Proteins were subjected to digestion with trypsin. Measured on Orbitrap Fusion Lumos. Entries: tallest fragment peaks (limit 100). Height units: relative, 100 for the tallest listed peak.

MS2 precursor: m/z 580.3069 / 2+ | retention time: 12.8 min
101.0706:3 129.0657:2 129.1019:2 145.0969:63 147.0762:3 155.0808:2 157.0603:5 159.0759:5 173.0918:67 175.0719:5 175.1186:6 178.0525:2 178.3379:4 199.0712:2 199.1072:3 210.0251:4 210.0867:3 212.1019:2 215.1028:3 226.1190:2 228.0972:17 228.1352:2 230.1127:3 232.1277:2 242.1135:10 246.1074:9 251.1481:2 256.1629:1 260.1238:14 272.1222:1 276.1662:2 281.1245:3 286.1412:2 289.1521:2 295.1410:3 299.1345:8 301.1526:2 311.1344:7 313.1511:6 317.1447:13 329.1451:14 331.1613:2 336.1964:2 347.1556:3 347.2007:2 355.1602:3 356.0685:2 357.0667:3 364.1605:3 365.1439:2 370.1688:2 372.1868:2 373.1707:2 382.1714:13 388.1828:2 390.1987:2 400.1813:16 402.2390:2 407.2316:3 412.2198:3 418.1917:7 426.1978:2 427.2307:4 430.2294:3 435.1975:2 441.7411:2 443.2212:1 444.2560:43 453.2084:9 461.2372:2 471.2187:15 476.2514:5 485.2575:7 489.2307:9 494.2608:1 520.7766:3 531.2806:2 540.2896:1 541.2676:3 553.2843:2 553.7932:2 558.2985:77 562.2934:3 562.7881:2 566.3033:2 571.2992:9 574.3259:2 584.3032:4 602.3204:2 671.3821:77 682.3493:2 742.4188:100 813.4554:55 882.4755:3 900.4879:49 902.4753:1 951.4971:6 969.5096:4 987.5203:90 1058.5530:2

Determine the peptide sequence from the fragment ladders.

The precursor ion at m/z 580.3069 carries charge 2+, so its neutral mass is 1158.599 Da.

y-ion series, C-terminus onward, starting at 19.018 (water plus a proton):
y1 175.1186: +156.1008 = R
y2 276.1662: +101.0476 = T
y3 347.2007: +71.0345 = A
y4 444.2560: +97.0553 = P
y5 558.2985: +114.0425 = N
y6 671.3821: +113.0836 = L/I
y7 742.4188: +71.0367 = A
y8 813.4554: +71.0366 = A
y9 900.4879: +87.0325 = S
y10 987.5203: +87.0324 = S
y11 1058.5530: +71.0327 = A
What remains between the final y ion and the whole peptide (MH+)? 101.05 = T

From a start of one proton (1.007), the b ions read from the N-terminal end:
b2 173.0918: +172.0845 = possibly A + T
b3 260.1238: +87.0320 = S
b4 347.1556: +87.0318 = S
b5 418.1917: +71.0361 = A
b6 489.2307: +71.0390 = A

Sequence matched: TASSAAINPATR (theoretical mass 1158.599 Da). The ladders do not distinguish L from I.

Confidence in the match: 0.99
Matched peaks:
- a2+, 145.0969
- SS-CO internal, 147.0762
- b2-H2O+, 155.0808
- SS-H2O internal, 157.0603
- AS internal, 159.0759
- b2+, 173.0918
- SS internal, 175.0719
- y1+, 175.1186
- NP internal, 212.1019
- ASS-H2O internal, 228.0972
- IN internal, 228.1352
- SAA internal, 230.1127
- a3+, 232.1277
- b3-H2O+, 242.1135
- ASS internal, 246.1074
- AAI internal, 256.1629
- b3+, 260.1238
- y2+, 276.1662
- ASSA internal, 317.1447
- b4-H2O+, 329.1451
- y6++, 336.1964
- b4+, 347.1556
- y3+, 347.2007
- a5+, 390.1987
- b5-H2O+, 400.1813
- y8++, 407.2316
- b5+, 418.1917
- y4-NH3+, 427.2307
- y9-H2O++, 441.7411
- y4+, 444.2560
- a6+, 461.2372
- b6-H2O+, 471.2187
- y10-H2O++, 485.2575
- b6+, 489.2307
- y10++, 494.2608
- y11-H2O++, 520.7766
- y5-H2O+, 540.2896
- y5-NH3+, 541.2676
- y5+, 558.2985
- parent-H2O++, 571.2992
- b7-H2O+, 584.3032
- y6+, 671.3821
- y7+, 742.4188
- y8+, 813.4554
- y9-H2O+, 882.4755
- y9+, 900.4879
- y10-H2O+, 969.5096
- y10+, 987.5203
- y11+, 1058.5530